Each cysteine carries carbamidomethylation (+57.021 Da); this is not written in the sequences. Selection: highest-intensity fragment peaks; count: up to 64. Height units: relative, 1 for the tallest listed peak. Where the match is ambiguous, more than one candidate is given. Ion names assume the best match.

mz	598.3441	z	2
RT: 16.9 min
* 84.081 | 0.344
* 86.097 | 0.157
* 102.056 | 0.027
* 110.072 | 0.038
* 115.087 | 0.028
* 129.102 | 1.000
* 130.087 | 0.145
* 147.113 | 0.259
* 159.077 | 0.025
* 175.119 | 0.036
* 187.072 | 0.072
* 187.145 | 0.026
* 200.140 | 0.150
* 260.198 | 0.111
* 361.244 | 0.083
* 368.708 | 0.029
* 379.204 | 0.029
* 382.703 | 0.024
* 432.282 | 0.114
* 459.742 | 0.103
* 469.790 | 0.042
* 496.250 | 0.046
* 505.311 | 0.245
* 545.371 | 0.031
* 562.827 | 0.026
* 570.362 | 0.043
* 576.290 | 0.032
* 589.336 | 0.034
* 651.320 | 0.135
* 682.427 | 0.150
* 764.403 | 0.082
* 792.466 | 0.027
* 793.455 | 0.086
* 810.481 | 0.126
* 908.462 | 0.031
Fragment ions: 84.08 imm(K-NH3), 86.10 imm(L/I), 110.07 imm(H), 129.10 y1-H2O, 130.09 y1-NH3, 147.11 y1, 159.08 a2, 187.07 b2, 200.14 internal AK, 260.20 y2, 361.24 y3, 382.70 b7 2+, 432.28 y4, 459.74 b9-H2O 2+, 469.79 y8 2+, 496.25 b5-H2O, 505.31 y9 2+, 545.37 y5, 562.83 y10 2+, 589.34 prec-H2O 2+, 651.32 b6, 682.43 y6, 764.40 b7, 792.47 y7-H2O, 793.46 y7-NH3, 810.48 y7
Top hit: ADAKQHIATLK (confidence 0.99)
Molecular formula: C52H90N16O16
Precursor error: +1.3 ppm
Backbone bonds with an ion: 10 of 10

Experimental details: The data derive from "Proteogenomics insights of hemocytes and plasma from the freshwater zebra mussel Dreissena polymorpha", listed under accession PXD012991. The sample originates from Dreissena polymorpha. Proteolysis was carried out with trypsin. Spectra from Q Exactive.